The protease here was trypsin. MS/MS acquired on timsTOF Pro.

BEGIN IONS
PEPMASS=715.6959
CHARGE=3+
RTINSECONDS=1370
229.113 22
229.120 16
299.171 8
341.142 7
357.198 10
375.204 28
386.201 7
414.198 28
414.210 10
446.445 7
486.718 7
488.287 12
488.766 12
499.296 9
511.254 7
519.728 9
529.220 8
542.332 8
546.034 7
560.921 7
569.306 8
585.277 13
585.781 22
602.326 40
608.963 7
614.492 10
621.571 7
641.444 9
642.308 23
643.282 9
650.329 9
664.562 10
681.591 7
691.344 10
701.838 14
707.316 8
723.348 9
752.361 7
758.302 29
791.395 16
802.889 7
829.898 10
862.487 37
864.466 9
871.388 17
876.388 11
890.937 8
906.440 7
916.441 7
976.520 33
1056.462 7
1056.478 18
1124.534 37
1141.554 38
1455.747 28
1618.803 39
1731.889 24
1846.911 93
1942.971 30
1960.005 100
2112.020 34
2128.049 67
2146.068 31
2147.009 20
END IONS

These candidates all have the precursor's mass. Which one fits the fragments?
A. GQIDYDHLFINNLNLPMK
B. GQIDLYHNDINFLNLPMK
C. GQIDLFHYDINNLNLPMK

GQIDLYHNDINFLNLPMK, choice B. Matched b and y ions: 8 for A, 17 for B and 9 for C.

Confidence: almost certain
Peak labels: y3 375.204; y4 488.287; y5 602.326; y7 862.487; y8 976.520; y8++ 488.766; y12 1455.747; y13 1618.803; y14 1731.889; y15 1846.911; y16 1960.005; b3 299.171; b4 414.198; b7++ 414.210; b9 1056.478; b10++ 585.277; b11++ 642.308; y3-H2O 357.198; y16-NH3 1942.971; b9-H2O++ 519.728; b12-NH3++ 707.316; a4 386.201; internal ID 229.120